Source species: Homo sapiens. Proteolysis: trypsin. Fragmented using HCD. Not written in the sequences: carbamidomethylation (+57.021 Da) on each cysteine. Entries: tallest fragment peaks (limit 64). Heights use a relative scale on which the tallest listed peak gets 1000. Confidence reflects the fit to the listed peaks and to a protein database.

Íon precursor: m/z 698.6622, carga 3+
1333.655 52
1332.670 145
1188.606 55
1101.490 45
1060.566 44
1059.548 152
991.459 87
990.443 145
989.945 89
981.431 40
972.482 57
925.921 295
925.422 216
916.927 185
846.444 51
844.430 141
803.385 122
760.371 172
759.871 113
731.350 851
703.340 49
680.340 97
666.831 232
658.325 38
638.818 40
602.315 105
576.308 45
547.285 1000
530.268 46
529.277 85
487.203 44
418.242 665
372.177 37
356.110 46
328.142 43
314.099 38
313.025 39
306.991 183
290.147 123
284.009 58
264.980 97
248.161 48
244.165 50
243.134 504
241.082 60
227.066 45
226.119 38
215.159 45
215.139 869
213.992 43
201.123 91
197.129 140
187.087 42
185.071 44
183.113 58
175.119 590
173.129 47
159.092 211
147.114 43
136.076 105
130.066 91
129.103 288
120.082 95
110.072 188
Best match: LEEDSWGSESKLWEKDR, probability 0.99
Molecular formula: C91H136N24O33
Monoisotopic mass: 2092.9702 Da
Precursor mass error: -2.6 ppm
From protein: Zinc finger and SCAN domain-containing protein 20 (ZSCAN20, P17040)
Protein positions: 25-41
Taxon: Homo sapiens
Precursor neutral mass: 2092.965 Da
Identified fragments:
  159.092 W immonium
  175.119 y1
  215.139 a2
  243.134 b2
  290.147 y2
  372.177 b3
  418.242 y3
  487.203 b4
  529.277 y4-H2O
  547.285 y4
  846.444 y6